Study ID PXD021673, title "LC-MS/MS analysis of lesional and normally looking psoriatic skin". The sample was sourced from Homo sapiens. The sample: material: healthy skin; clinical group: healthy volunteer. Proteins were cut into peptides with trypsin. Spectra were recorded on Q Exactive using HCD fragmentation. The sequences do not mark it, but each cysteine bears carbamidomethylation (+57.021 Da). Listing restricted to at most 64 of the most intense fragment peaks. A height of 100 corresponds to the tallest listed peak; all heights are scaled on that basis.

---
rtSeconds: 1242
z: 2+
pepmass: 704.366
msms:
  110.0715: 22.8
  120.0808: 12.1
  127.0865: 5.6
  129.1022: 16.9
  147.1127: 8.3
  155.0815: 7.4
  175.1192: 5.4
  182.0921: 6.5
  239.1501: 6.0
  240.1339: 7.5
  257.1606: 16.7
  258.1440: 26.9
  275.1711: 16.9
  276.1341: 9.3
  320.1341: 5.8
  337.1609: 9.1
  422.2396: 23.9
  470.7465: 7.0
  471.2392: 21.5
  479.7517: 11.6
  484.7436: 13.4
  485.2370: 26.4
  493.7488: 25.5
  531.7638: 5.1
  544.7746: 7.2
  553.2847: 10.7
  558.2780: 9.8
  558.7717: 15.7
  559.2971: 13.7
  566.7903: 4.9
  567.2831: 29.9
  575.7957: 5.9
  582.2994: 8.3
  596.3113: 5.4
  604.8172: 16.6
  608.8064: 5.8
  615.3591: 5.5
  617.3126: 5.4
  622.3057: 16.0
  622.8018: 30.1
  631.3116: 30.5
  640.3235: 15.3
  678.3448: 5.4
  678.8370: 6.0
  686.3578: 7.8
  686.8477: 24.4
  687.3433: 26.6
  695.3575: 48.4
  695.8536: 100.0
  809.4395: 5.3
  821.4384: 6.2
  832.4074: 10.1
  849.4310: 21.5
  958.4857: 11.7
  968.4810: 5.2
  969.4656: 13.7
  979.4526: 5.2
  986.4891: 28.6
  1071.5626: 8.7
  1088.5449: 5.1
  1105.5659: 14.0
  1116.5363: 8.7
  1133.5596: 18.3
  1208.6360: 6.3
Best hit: QAHLRNEHFQK 0.99
Modifications: none
Molecular formula: C61H94N22O17
Calculated mass: 1406.7167 Da
Backbone bonds with an ion: 7 of 10
From protein: Desmoplakin (DSP, P15924)
Position in protein: 1677-1687
Organism: Homo sapiens
Measured neutral mass: 1406.717 Da
Order not fixed by the main ion series: Q1-A2, R5-E7
Matched peaks:
  147.1127 y1
  275.1711 y2
  422.2396 y3
  559.2971 y4
  958.4857 y7
  1071.5626 y8
  1208.6360 y9
  604.8172 y9++
  337.1609 b3
  849.4310 b7
  986.4891 b8
  493.7488 b8++
  1133.5596 b9
  567.2831 b9++
  631.3116 b10++
  129.1022 y1-H2O
  257.1606 y2-H2O
  258.1440 y2-NH3
  182.0921 b2-H2O
  320.1341 b3-NH3
  832.4074 b7-NH3
  968.4810 b8-H2O
  969.4656 b8-NH3
  484.7436 b8-H2O++
  485.2370 b8-NH3++
  1116.5363 b9-NH3
  558.2780 b9-H2O++
  558.7717 b9-NH3++
  622.3057 b10-H2O++
  622.8018 b10-NH3++
  821.4384 a7
  1105.5659 a9
  695.3575 parent-H2O++
  695.8536 parent-NH3++
  276.1341 internal-FQ
  110.0715 Imm-H
  120.0808 Imm-F